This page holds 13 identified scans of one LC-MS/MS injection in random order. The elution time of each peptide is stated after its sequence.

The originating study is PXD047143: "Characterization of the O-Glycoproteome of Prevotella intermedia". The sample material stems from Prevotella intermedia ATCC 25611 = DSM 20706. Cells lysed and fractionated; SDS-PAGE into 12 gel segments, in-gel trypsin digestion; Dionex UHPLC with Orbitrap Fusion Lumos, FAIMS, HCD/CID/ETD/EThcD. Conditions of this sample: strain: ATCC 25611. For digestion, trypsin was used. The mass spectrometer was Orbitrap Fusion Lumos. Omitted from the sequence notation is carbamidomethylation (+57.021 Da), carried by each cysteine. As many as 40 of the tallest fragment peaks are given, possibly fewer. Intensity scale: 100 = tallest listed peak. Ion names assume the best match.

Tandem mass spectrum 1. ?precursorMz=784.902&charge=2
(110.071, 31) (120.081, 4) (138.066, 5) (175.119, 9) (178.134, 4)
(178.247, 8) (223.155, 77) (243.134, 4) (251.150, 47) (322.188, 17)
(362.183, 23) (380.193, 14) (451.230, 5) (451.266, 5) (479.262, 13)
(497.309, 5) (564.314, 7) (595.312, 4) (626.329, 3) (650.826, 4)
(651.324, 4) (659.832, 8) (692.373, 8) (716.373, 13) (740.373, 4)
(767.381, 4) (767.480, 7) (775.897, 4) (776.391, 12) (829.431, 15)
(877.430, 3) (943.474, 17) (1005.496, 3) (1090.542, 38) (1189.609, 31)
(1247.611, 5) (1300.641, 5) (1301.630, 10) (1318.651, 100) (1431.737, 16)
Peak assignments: 175.12 (y1); 322.19 (y2); 451.23 (y3); 564.31 (y4); 692.37 (y5); 829.43 (y6); 943.47 (y7); 1090.54 (y8); 1189.61 (y9); 595.31 (y9^2); 1318.65 (y10); 659.83 (y10^2); 1431.74 (y11); 716.37 (y11^2); 251.15 (b2); 380.19 (b3); 479.26 (b4); 626.33 (b5); 740.37 (b6); 877.43 (b7); 1005.50 (b8); 1247.61 (b10); 1300.64 (y10-H2O); 1301.63 (y10-NH3); 650.83 (y10-H2O^2); 362.18 (b3-H2O); 223.16 (a2); 451.27 (a4); 775.90 (prec-H2O^2); 776.39 (prec-NH3^2); 243.13 (int. IE); 110.07 (H immonium); 120.08 (F immonium); 651.32 (y10-H2O^2 13C)
Call: HIEVFNHQIEFR
Assignment confidence: 99%
Retention time: 32.3 min

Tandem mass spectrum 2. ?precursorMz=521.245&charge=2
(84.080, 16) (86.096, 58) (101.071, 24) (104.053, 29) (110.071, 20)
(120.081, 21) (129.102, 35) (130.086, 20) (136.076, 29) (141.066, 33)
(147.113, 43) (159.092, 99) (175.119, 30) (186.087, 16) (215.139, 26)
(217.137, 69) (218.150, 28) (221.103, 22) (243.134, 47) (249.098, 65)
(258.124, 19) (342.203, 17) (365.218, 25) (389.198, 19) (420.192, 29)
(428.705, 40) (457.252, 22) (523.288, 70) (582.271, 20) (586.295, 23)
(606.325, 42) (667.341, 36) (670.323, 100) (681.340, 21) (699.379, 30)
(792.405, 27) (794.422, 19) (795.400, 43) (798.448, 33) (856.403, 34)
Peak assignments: 147.11 (y1); 218.15 (y2); 365.22 (y3); 523.29 (y5); 670.32 (y6); 856.40 (y7); 428.71 (y7^2); 186.09 (b3); 129.10 (y1-H2O); 130.09 (y1-NH3); 606.33 (y6-CH4SO); 792.41 (y7-CH4SO); 420.19 (y7-NH3^2); 84.08 (K-NH3 immonium); 104.05 (M immonium); 120.08 (F immonium); 159.09 (W immonium)
Call: GGAWM(+15.99)SAFAK
Assignment confidence: 99%
Apparently also in the isolation window: IEVLEGPAGR, charge 2, m/z 520.79; its peaks: 175.12 (y1); 243.13 (b2); 342.20 (b3); 457.25 (y5); 586.30 (y6); 699.38 (y7); 798.45 (y8)
Retention time: 29.4 min

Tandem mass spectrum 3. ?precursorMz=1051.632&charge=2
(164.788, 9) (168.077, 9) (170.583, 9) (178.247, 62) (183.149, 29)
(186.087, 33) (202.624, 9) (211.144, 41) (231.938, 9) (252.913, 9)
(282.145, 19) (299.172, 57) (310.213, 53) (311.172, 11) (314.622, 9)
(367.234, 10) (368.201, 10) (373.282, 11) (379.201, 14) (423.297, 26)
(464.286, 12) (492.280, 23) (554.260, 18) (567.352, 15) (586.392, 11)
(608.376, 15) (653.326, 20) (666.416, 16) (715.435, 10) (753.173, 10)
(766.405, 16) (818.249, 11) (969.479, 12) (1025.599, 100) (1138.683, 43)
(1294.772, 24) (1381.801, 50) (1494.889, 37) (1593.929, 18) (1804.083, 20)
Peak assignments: 373.28 (y3); 586.39 (y5); 715.44 (y6); 1025.60 (y9); 1138.68 (y10); 1294.77 (y12); 1381.80 (y13); 1494.89 (y14); 1804.08 (y17); 186.09 (b2); 299.17 (b3); 608.38 (b6); 168.08 (b2-H2O); 282.15 (b3-NH3); 379.20 (b4-NH3); 492.28 (b5-NH3); 183.15 (int. IP-CO); 211.14 (int. IP); 310.21 (int. PIV); 311.17 (int. PNV); 367.23 (int. GVLP); 423.30 (int. IPIV); 554.26 (int. PNVEN); 567.35 (int. PIVLSG); 653.33 (int. PNVENV)
Call: QGIPIVLSGVLPNVENVLLK
Assignment confidence: 99%
Retention time: 60.9 min

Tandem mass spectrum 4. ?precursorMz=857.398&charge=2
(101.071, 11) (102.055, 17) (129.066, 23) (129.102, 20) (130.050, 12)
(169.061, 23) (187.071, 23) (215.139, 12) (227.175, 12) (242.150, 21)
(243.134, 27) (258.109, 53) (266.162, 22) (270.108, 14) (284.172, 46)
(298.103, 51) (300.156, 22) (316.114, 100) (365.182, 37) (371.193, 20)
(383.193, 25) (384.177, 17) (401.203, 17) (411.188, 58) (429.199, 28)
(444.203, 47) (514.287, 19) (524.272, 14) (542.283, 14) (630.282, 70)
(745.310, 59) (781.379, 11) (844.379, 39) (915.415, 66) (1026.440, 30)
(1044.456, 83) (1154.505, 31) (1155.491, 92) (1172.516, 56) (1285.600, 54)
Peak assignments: 284.17 (y2); 444.20 (y3); 630.28 (y4); 745.31 (y5); 844.38 (y6); 915.42 (y7); 1044.46 (y8); 1172.52 (y9); 1285.60 (y10); 187.07 (b2); 316.11 (b3); 429.20 (b4); 542.28 (b5); 129.10 (y1-H2O); 266.16 (y2-H2O); 1026.44 (y8-H2O); 1154.51 (y9-H2O); 1155.49 (y9-NH3); 169.06 (b2-H2O); 298.10 (b3-H2O); 411.19 (b4-H2O); 524.27 (b5-H2O); 781.38 (b7-H2O); 102.06 (a1); 401.20 (a4); 514.29 (a5); 215.14 (int. EL-CO); 227.18 (int. LL); 242.15 (int. LQ); 243.13 (int. EL); 258.11 (int. QE); 300.16 (int. GEL); 371.19 (int. LQE); 101.07 (Q immonium)
Call: EGELLQEAVDWCHK
Assignment confidence: 99%
Retention time: 40.0 min

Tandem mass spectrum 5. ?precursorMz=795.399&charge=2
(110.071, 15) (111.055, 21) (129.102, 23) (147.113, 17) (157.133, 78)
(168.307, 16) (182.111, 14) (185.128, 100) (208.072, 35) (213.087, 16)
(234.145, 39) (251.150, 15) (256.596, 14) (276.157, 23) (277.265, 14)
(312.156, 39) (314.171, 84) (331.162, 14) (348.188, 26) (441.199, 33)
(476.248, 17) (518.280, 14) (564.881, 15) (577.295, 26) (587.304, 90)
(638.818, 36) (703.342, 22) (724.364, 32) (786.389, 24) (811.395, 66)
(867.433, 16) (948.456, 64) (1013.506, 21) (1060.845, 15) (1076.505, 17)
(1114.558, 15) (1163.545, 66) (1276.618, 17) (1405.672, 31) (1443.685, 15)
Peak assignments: 147.11 (y1); 234.15 (y2); 348.19 (y3); 476.25 (y4); 577.30 (y5); 724.36 (y6); 811.40 (y7); 948.46 (y8); 1076.51 (y9); 1163.55 (y10); 1276.62 (y11); 638.82 (y11^2); 1405.67 (y12); 703.34 (y12^2); 185.13 (b2); 314.17 (b3); 1013.51 (b9); 1114.56 (b10); 1443.69 (b13); 129.10 (y1-H2O); 331.16 (y3-NH3); 157.13 (a2); 786.39 (prec-H2O^2); 110.07 (H immonium)
Call: AIELSQHSFTQNSK
Assignment confidence: 99%
Retention time: 25.9 min

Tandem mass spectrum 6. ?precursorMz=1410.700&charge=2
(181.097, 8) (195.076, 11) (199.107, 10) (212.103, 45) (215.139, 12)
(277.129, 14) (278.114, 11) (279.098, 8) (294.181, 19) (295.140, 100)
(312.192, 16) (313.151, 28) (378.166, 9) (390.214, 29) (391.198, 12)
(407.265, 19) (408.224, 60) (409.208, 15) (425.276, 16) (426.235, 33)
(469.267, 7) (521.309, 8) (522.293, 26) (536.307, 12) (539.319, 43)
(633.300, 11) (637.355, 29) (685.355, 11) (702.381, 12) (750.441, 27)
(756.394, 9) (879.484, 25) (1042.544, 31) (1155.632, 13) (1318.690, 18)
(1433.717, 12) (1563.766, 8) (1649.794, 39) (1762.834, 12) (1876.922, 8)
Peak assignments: 407.27 (y3); 536.31 (y4); 637.36 (y5); 750.44 (y6); 879.48 (y7); 1042.54 (y8); 1155.63 (y9); 1318.69 (y10); 1433.72 (y11); 1649.79 (y13); 1876.92 (y15); 212.10 (b2); 313.15 (b3); 426.24 (b4); 539.32 (b5); 702.38 (b6); 195.08 (b2-NH3); 295.14 (b3-H2O); 408.22 (b4-H2O); 409.21 (b4-NH3); 521.31 (b5-H2O); 522.29 (b5-NH3); 685.36 (b6-NH3); 756.39 (b7-NH3); 181.10 (int. PT-H2O); 199.11 (int. PT); 215.14 (int. TI); 279.10 (int. DY); 294.18 (int. PTI-H2O); 312.19 (int. PTI); 378.17 (int. TEF); 425.28 (int. PTIL)
Call: NPTILYAGNNISEDYLYELTEFLK
Assignment confidence: 98%
Retention time: 64.8 min

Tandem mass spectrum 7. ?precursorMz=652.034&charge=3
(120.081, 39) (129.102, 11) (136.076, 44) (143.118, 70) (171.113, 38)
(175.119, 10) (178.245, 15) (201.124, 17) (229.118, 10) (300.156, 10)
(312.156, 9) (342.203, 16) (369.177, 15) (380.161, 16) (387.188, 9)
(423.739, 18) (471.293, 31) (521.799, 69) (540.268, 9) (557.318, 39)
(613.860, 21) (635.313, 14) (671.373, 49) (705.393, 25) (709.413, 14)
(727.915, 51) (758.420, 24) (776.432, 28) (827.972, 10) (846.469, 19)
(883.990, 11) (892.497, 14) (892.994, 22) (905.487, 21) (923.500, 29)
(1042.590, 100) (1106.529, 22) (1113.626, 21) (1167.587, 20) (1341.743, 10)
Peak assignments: 175.12 (y1); 709.41 (y6); 846.47 (y7); 423.74 (y7^2); 1042.59 (y9); 521.80 (y9^2); 1113.63 (y10); 557.32 (y10^2); 613.86 (y11^2); 1341.74 (y12); 671.37 (y12^2); 727.92 (y13^2); 827.97 (y15^2); 892.50 (y16^2); 171.11 (b2); 300.16 (b3); 387.19 (b4); 883.99 (y16-NH3^2); 369.18 (b4-H2O); 143.12 (a2); 201.12 (int. SL); 229.12 (int. ID); 342.20 (int. LID); 892.99 (y16^2 13C)
Call: GIESLIDLAPVHNLGHLR
Assignment confidence: 99%
Retention time: 45.8 min

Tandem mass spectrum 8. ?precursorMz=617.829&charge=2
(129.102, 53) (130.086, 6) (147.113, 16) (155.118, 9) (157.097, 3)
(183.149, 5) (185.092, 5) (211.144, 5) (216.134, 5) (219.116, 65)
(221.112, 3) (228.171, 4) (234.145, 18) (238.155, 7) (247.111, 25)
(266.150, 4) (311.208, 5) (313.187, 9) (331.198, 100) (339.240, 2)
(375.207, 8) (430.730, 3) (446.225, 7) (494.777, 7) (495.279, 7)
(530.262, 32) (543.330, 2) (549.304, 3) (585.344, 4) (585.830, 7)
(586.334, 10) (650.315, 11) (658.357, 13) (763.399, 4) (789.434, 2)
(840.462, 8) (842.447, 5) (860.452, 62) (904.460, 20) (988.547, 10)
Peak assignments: 147.11 (y1); 234.15 (y2); 331.20 (y3); 446.23 (y4); 650.32 (y6); 763.40 (y7); 860.45 (y8); 430.73 (y8^2); 988.55 (y9); 494.78 (y9^2); 247.11 (b2); 375.21 (b3); 585.34 (b5); 789.43 (b7); 904.46 (b8); 129.10 (y1-H2O); 130.09 (y1-NH3); 216.13 (y2-H2O); 313.19 (y3-H2O); 842.45 (y8-H2O); 311.21 (b3-CH4SO); 840.46 (b8-CH4SO); 219.12 (a2); 585.83 (prec-CH4SO^2); 157.10 (int. PS-CO); 183.15 (int. PI-CO); 185.09 (int. PS); 211.14 (int. PI); 228.17 (int. VK); 339.24 (int. KPI); 530.26 (int. PIGFD); 495.28 (y9^2 13C); 586.33 (prec-CH4SO^2 13C)
Call: M(+15.99)VKPIGFDPSK
Assignment confidence: 99%
Retention time: 25.4 min

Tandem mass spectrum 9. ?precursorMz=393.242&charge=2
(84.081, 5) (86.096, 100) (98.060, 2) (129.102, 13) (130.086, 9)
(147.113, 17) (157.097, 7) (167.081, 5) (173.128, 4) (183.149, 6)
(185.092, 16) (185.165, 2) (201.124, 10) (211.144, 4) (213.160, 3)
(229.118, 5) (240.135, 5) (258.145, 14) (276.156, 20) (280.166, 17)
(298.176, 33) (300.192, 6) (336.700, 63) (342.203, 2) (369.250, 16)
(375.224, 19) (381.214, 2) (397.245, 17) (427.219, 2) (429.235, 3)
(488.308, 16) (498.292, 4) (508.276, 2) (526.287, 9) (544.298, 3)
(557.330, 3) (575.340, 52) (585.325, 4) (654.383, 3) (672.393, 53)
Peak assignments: 147.11 (y1); 276.16 (y2); 375.22 (y3); 488.31 (y4); 575.34 (y5); 672.39 (y6); 336.70 (y6^2); 211.14 (b2); 298.18 (b3); 129.10 (y1-H2O); 130.09 (y1-NH3); 258.15 (y2-H2O); 557.33 (y5-H2O); 654.38 (y6-H2O); 280.17 (b3-H2O); 183.15 (a2); 157.10 (int. PS-CO); 167.08 (int. PS-H2O); 173.13 (int. SL-CO); 185.09 (int. PS); 185.17 (int. LV-CO); 201.12 (int. SL); 213.16 (int. LV); 229.12 (int. VE); 300.19 (int. SLV); 342.20 (int. LVE); 397.25 (int. PSLV); 429.24 (int. SLVE); 526.29 (int. PSLVE); 84.08 (K-NH3 immonium); 86.10 (L/I immonium)
Call: IPSLVEK
Assignment confidence: 99%
Retention time: 27.1 min

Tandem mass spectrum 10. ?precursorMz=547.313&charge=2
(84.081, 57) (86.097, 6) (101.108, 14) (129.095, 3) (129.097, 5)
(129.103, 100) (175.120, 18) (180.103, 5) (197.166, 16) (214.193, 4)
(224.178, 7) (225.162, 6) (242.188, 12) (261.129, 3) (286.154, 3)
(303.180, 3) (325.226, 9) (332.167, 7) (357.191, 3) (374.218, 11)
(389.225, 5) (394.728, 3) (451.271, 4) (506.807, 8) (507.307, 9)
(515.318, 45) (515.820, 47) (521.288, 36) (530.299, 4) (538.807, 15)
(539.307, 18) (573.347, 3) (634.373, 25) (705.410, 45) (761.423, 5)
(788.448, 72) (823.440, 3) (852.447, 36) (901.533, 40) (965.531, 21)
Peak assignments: 175.12 (y1); 303.18 (y2); 374.22 (y3); 521.29 (y4); 634.37 (y5); 705.41 (y6); 852.45 (y7); 965.53 (y8); 242.19 (b2); 389.23 (b3); 573.35 (b5); 286.15 (y2-NH3); 357.19 (y3-NH3); 788.45 (y7-CH4SO); 901.53 (y8-CH4SO); 224.18 (b2-H2O); 225.16 (b2-NH3); 325.23 (b3-CH4SO); 101.11 (a1); 214.19 (a2); 515.32 (prec-CH4SO^2); 538.81 (prec-NH3^2); 332.17 (int. LM(+15.99)A); 84.08 (K-NH3 immonium); 86.10 (L/I immonium); 515.82 (prec-CH4SO^2 13C); 539.31 (prec-NH3^2 13C)
Call: KLM(+15.99)ALFAQR
Assignment confidence: 99%
Retention time: 26.6 min

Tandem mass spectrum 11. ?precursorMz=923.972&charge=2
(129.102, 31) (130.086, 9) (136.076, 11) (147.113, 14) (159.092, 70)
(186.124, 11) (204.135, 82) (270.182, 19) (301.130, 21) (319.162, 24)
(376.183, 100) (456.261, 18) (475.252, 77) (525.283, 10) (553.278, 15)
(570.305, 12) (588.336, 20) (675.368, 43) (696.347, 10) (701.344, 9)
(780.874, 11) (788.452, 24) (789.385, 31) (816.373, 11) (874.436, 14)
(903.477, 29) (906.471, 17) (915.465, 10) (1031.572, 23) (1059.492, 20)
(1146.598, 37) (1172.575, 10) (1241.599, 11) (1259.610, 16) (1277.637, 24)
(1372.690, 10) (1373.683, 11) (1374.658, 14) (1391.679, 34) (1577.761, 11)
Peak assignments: 147.11 (y1); 204.14 (y2); 319.16 (y3); 376.18 (y4); 475.25 (y5); 588.34 (y6); 675.37 (y7); 788.45 (y8); 903.48 (y9); 1031.57 (y10); 1146.60 (y11); 1277.64 (y12); 1391.68 (y13); 696.35 (y13^2); 1577.76 (y14); 789.39 (y14^2); 874.44 (y16^2); 270.18 (b3); 456.26 (b4); 570.31 (b5); 701.34 (b6); 816.37 (b7); 1059.49 (b9); 1172.58 (b10); 1259.61 (b11); 1372.69 (b12); 130.09 (y1-NH3); 186.12 (y2-H2O); 1373.68 (y13-H2O); 1374.66 (y13-NH3); 780.87 (y14-NH3^2); 553.28 (b5-NH3); 1241.60 (b11-H2O); 129.10 (a2); 915.47 (prec-NH3^2); 301.13 (int. WN); 159.09 (W immonium)
Call: VGIWNMDKDISIVGDGK
Assignment confidence: 99%
Retention time: 42.8 min

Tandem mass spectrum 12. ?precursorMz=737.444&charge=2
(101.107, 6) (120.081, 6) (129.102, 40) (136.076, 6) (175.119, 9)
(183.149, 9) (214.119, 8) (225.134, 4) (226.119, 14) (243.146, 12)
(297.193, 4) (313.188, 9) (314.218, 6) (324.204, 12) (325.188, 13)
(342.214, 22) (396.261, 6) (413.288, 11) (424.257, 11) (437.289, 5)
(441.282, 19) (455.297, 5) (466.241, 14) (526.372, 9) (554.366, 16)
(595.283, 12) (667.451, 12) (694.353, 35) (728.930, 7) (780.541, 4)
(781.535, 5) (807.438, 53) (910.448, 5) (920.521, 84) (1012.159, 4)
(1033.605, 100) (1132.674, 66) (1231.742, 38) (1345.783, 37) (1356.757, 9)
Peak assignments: 175.12 (y1); 466.24 (y4); 595.28 (y5); 694.35 (y6); 807.44 (y7); 920.52 (y8); 1033.61 (y9); 1132.67 (y10); 1231.74 (y11); 1345.78 (y12); 243.15 (b2); 342.21 (b3); 441.28 (b4); 554.37 (b5); 667.45 (b6); 780.54 (b7); 225.13 (b2-H2O); 226.12 (b2-NH3); 324.20 (b3-H2O); 325.19 (b3-NH3); 424.26 (b4-NH3); 101.11 (a1); 314.22 (a3); 413.29 (a4); 526.37 (a5); 728.93 (prec-NH3^2); 214.12 (int. NV); 313.19 (int. NVV); 120.08 (F immonium)
Call: KNVVILIVESFGR
Assignment confidence: 99%
Retention time: 48.7 min

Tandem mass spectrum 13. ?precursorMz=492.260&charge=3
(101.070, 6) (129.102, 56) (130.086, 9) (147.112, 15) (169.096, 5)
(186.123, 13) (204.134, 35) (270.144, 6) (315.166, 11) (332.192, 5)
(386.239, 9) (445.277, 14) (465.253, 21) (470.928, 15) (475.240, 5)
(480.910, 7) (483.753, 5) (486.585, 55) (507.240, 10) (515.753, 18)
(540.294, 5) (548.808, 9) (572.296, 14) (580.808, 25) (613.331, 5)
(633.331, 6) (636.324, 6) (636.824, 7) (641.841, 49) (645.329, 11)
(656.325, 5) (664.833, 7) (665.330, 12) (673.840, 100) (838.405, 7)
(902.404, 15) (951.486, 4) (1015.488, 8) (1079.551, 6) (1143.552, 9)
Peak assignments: 147.11 (y1); 204.13 (y2); 332.19 (y3); 445.28 (y4); 580.81 (y10^2); 645.33 (y11^2); 673.84 (y12^2); 186.12 (b2); 315.17 (b3); 515.75 (b9^2); 572.30 (b10^2); 636.32 (b11^2); 664.83 (b12^2); 129.10 (y1-H2O); 130.09 (y1-NH3); 548.81 (y10-CH4SO^2); 613.33 (y11-CH4SO^2); 641.84 (y12-CH4SO^2); 665.33 (y12-NH3^2); 169.10 (b2-NH3); 507.24 (b9-NH3^2); 656.33 (b12-NH3^2); 470.93 (prec-CH4SO^3); 486.59 (prec-NH3^3); 101.07 (Q immonium); 636.82 (b11^2 13C)
Call: KGETRPM(+15.99)VDLQGK
Assignment confidence: 99%
Retention time: 20.3 min